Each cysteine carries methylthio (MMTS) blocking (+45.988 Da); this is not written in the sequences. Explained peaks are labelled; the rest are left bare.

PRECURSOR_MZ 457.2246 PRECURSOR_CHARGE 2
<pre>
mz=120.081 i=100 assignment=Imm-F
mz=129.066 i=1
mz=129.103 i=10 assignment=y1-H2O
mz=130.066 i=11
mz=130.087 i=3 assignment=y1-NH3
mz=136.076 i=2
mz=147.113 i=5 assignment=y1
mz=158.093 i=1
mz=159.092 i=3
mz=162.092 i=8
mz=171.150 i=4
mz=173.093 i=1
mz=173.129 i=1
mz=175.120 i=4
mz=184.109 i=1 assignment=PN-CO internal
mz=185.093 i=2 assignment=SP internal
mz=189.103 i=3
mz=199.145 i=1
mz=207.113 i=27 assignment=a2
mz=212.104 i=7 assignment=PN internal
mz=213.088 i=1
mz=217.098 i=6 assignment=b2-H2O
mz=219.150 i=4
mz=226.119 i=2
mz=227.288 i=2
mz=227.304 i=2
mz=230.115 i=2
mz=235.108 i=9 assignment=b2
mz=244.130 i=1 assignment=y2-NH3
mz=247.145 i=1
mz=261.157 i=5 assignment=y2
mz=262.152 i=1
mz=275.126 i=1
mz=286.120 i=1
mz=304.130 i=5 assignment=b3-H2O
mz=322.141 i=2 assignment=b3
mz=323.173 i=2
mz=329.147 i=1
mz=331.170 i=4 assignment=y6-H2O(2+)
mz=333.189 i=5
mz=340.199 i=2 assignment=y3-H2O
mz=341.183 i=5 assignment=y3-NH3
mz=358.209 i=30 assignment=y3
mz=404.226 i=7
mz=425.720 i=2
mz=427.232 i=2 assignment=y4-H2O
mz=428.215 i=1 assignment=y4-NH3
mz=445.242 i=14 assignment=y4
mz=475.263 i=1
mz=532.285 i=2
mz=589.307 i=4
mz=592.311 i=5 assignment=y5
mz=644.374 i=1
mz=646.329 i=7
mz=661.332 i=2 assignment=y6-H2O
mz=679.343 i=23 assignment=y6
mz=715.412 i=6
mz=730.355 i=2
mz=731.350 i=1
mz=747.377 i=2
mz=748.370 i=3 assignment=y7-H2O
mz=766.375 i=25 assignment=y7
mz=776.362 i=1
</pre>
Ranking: {"FSSFSPNK": "99%"}
Modified residues: none
Molecular formula: C42H60N10O13
Theoretical neutral mass: 912.4341 Da
Share of listed intensity explained: 74%
Measured neutral mass: 912.435 Da

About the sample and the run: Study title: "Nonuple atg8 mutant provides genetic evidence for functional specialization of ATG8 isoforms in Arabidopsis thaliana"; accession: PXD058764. Source organism: Arabidopsis thaliana. Sample details: strain: Col-0; material: seedlings, 7-day-old; extract: streptavidin pull-down of biotinylated proteins, on-bead trypsin digest. Proteolytic enzyme: trypsin. Acquisition details: instrument Orbitrap Exploris 480, fragmentation HCD.